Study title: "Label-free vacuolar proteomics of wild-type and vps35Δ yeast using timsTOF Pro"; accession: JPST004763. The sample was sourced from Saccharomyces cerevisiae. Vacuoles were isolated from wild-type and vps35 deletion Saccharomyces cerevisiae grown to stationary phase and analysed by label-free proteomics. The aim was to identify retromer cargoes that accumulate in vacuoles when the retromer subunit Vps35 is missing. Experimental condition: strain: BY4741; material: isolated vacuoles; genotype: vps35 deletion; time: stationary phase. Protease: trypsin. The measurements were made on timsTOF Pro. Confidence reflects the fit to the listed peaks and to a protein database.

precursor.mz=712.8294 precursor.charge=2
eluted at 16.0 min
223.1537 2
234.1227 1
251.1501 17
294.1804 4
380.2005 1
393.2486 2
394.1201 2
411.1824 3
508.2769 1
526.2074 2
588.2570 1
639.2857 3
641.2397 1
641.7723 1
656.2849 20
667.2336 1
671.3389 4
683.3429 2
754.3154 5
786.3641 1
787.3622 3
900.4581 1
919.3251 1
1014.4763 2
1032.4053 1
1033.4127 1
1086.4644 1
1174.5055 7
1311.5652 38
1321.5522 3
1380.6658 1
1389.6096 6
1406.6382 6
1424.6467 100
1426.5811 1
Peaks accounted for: 294.1804: y2; 393.2486: y3; 508.2769: y4; 671.3389: y5; 786.3641: y6; 1014.4763: y8; 1174.5055: y9; 1311.5652: y10; 656.2849: y10^2; 251.1501: b2; 411.1824: b3; 526.2074: b4; 639.2857: b5; 754.3154: b6; 1032.4053: b8; 223.1537: a2; 1424.6467: prec; 1033.4127: b8+i
Peptide matches:
1. LHC[+57.0215]DIDYDVFK	0.99
Elemental formula: C64H93N15O20S | Precursor mass error: +0.0 ppm | Matched intensity: 86% | Cleavages seen: 9 of 10 | Taxon: Saccharomyces cerevisiae | Precursor neutral mass: 1423.644 Da | Order not shown by the fragments: F10-K11